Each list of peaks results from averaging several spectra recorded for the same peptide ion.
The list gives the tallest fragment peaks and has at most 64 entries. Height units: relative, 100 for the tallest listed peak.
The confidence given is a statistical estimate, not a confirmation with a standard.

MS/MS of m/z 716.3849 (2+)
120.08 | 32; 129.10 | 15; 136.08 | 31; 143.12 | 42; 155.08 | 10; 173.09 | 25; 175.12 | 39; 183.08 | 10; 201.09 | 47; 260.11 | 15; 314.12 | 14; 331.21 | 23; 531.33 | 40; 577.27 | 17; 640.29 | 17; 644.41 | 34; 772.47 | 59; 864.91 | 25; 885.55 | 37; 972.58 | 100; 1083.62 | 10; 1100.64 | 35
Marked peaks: y1+ 175.12; y3+ 331.21; y5+ 531.33; y6+ 644.41; y7+ 772.47; y8+ 885.55; y9+ 972.58; y10+ 1100.64; b2+ 201.09; y10-NH3+ 1083.62; b2-H2O+ 183.08; b3-H2O+ 314.12; a2+ 173.09; int MQ 260.11
Possible peptides: {"EAMQSLQLSIGVR": "99%"}
Matched intensity: 72%
Bonds covered: 9 of 12
Organism: Homo sapiens
Order taken from the database: E1-A2, S9-I10, G11-V12

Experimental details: This one is from Homo sapiens. MS/MS fragmentation: HCD.